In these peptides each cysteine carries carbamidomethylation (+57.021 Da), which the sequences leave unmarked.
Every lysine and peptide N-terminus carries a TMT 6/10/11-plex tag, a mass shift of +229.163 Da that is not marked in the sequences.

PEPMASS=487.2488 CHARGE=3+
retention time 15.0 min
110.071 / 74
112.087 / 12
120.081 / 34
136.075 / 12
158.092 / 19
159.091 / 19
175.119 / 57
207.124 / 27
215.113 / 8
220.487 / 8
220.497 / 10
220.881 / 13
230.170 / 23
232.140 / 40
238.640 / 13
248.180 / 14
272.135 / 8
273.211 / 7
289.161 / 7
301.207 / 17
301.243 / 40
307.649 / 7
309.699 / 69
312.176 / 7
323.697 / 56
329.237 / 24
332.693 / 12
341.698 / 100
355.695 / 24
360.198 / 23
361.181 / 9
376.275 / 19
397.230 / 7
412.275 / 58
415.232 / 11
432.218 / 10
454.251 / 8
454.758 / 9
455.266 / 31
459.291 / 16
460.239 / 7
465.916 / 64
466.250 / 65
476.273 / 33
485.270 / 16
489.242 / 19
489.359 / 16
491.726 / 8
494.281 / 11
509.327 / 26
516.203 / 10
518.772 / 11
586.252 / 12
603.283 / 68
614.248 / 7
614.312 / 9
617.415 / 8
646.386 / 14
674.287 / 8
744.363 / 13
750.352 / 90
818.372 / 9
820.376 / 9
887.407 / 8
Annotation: 750.352 -> y6, 110.071 -> imm. H, 603.283 -> y5, 466.250 -> precursor-CH4SO^3+ isotope, 465.916 -> precursor-CH4SO^3+, 412.275 -> b2-CH4SO, 175.119 -> y1, 301.243 -> a1, 120.081 -> imm. F, 476.273 -> b2, 509.327 -> b3-CH4SO, 355.695 -> b4^2+, 329.237 -> b1, 360.198 -> y3, 230.170 -> intact tag, 158.092 -> y1-NH3, 489.242 -> y4, 646.386 -> b4-CH4SO, 112.087 -> imm. R-NH3, 586.252 -> y5-NH3, 887.407 -> y7, 272.135 -> y2-NH3, 289.161 -> y2
ID: VM[Oxidation]PHFNEANR (99%)
Mods: oxidation on M2
Chemical formula: C60[13C]4H99N18[15N]O18S
Theoretical neutral mass: 1458.7241 Da
Precursor error: +0.3 ppm
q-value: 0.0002
Residues the ladder does not order: none

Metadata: The sample material stems from Oceanidesulfovibrio marinus. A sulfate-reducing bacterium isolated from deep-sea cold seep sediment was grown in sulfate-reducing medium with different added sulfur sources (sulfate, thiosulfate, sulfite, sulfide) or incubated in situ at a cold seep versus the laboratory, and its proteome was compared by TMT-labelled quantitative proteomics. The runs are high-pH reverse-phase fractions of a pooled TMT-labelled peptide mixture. Experimental condition: run type: fraction series; strain: CS1; material: cells. The peptides come from proteins digested with trypsin. Acquired on Q Exactive Plus with HCD.